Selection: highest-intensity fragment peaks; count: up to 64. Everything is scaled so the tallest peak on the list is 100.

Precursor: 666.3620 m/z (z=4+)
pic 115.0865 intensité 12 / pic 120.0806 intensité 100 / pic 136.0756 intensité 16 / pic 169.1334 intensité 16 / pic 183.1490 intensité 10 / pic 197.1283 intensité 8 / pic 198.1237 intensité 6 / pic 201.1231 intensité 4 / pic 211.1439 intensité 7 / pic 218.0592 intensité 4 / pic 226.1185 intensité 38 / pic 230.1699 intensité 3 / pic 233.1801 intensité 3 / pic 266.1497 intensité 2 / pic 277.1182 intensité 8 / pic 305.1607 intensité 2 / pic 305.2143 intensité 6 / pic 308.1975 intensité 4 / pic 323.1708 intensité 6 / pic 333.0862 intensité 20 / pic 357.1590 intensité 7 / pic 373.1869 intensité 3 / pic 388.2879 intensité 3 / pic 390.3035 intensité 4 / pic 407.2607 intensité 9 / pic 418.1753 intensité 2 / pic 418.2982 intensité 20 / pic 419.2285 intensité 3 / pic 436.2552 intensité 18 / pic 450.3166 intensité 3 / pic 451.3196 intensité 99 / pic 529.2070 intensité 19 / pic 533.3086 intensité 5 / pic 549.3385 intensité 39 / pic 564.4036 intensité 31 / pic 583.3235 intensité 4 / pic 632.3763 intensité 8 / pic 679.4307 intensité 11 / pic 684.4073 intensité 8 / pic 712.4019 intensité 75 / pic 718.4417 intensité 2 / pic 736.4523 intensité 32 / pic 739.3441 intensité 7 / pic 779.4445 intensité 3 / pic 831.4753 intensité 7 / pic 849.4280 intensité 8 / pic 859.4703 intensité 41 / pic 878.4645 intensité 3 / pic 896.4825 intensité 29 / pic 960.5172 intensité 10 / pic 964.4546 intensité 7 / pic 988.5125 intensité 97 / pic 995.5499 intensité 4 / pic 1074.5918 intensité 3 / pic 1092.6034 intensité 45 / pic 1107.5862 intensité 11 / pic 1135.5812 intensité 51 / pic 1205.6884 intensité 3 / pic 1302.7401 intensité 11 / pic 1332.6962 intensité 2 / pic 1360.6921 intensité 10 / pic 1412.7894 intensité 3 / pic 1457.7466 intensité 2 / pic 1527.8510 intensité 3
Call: [TMTpro]-LMYFEFPQPLPVC[Carbamidomethyl]GDIK[TMTpro]
Confidence: near certain
Alternative assignments: -
Modified residues: a TMTpro tag on the N-terminus, carbamidomethylation on C13 and a TMTpro tag on K17; Formula: C113[13C]14H194N22[15N]4O31S2; Theoretical neutral mass: 2661.4196 Da; Error: -0.3 ppm; Explained intensity: 93%; Backbone bonds with an ion: 15 of 16; Protein: Phosphatidylinositol 3,4,5-trisphosphate 3-phosphatase and dual-specificity protein phosphatase PTEN (Pten, O54857); Position in protein: 238-254; Organism: Rattus norvegicus; Measured neutral mass: 2661.419 Da; Order taken from the database: P7-Q8
Explained peaks:
mz,ion
451.3196,y1
564.4036,y2
679.4307,y3
736.4523,y4
896.4825,y5
995.5499,y6
1092.6034,y7
1205.6884,y8
1302.7401,y9
1527.8510,y11
418.2982,b1
549.3385,b2
712.4019,b3
859.4703,b4
988.5125,b5
1135.5812,b6
1360.6921,b8
1457.7466,b9
718.4417,y4-H2O
878.4645,y5-H2O
1074.5918,y7-H2O
1412.7894,y10-H2O
390.3035,a1
684.4073,a3
831.4753,a4
960.5172,a5
1107.5862,a6
1332.6962,a8
169.1334,int(PV-CO)
183.1490,int(PL-CO)
197.1283,int(PV)
198.1237,int(PQ-CO)
211.1439,int(PL)
218.0592,int(C[Carbamidomethyl]G)
226.1185,int(PQ)
277.1182,int(FE)
308.1975,int(PLP)
323.1708,int(PQP)
333.0862,int(C[Carbamidomethyl]GD)
357.1590,int(PVC[Carbamidomethyl])
373.1869,int(FPQ)
436.2552,int(PQPL)
529.2070,int(PVC[Carbamidomethyl]GD)
533.3086,int(PQPLP)
632.3763,int(PQPLPV)
120.0806,imm F
136.0756,imm Y
305.2143,cleaved tag

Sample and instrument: The origin of the sample is Rattus norvegicus. Sample details: material: hippocampus; time: aged (70 weeks old at start); tmt mix: ethanol gavage and water gavage rats; fraction: 16. Digestion of the proteins employed trypsin. Source instrument: Q Exactive HF.